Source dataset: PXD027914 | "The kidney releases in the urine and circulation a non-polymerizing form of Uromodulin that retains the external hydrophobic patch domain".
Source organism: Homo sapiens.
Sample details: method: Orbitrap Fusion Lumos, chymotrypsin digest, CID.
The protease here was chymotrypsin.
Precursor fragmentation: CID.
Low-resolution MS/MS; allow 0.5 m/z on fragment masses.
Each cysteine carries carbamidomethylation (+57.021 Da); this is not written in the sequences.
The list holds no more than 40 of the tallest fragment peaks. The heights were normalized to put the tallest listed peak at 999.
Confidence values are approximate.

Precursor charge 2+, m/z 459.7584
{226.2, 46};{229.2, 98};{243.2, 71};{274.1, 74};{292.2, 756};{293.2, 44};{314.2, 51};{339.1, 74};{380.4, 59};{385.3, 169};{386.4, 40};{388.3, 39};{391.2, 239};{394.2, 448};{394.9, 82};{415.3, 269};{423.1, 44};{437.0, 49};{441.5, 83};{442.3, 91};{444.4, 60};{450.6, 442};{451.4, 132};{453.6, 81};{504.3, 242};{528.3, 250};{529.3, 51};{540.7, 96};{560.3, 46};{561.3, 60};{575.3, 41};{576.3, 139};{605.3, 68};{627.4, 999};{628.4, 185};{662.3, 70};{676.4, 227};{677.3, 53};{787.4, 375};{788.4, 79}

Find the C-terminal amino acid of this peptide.
L/I, leucine or isoleucine.

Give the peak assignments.
226.2 b2-NH3+ | 243.2 b2+ | 274.1 y2-H2O+ | 292.2 y2+ | 314.2 b3+ | 391.2 y3+ | 394.2 b7++ | 415.3 b4+ | 450.6 p-H2O++ | 504.3 y4+ | 528.3 b5+ | 529.3 b5+ 13C | 605.3 y5+ | 627.4 b6+ | 628.4 b6+ 13C | 676.4 y6+ | 677.3 y6+ 13C | 787.4 b7+ | 788.4 b7+ 13C

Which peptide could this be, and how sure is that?
NKATLVCL - 99%

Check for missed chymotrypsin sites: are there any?
1, after L5.